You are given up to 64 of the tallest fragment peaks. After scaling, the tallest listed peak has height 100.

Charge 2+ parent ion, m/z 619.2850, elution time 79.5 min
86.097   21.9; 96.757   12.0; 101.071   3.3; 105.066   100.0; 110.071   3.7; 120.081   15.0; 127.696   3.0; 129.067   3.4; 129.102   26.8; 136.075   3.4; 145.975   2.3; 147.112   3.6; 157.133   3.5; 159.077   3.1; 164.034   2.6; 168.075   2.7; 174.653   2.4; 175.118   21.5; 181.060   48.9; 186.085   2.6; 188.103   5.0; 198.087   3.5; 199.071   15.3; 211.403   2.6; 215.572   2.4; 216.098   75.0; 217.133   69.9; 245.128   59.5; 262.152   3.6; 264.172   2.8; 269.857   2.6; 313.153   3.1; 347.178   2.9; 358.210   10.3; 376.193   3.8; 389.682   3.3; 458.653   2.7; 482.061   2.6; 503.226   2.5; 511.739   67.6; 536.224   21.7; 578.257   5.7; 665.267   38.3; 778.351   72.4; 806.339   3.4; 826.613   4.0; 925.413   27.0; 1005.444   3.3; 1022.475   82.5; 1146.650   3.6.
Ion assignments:
175.118: y1
262.152: y2
376.193: y3
536.224: y4
665.267: y5
778.351: y6
389.682: y6(2+)
925.413: y7
1022.475: y8
511.739: y8(2+)
216.098: b2
313.153: b3
245.128: y2-NH3
1005.444: y8-NH3
503.226: y8-NH3(2+)
198.087: b2-H2O
199.071: b2-NH3
188.103: a2
358.210: int(PFI)
86.097: immonium L/I
101.071: immonium Q
120.081: immonium F
Candidate sequences:
* SQPFIEC(cam)NSR 99%
Elemental formula: C51H80N16O18S | Theoretical neutral mass: 1236.5557 Da | Intensity explained: 63% | Bonds covered: 8 of 9 | Protein match: Collagen IV NC1 domain-containing protein (TRIADDRAFT_60245, B3S7P5) | Residues: 1453-1462

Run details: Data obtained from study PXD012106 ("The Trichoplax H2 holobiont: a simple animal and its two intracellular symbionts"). Species sampled: Trichoplax sp. H2. Sample conditions: material: whole animals. Proteolysis was carried out with trypsin. The mass spectrometer used was Q Exactive, with HCD as the fragmentation method.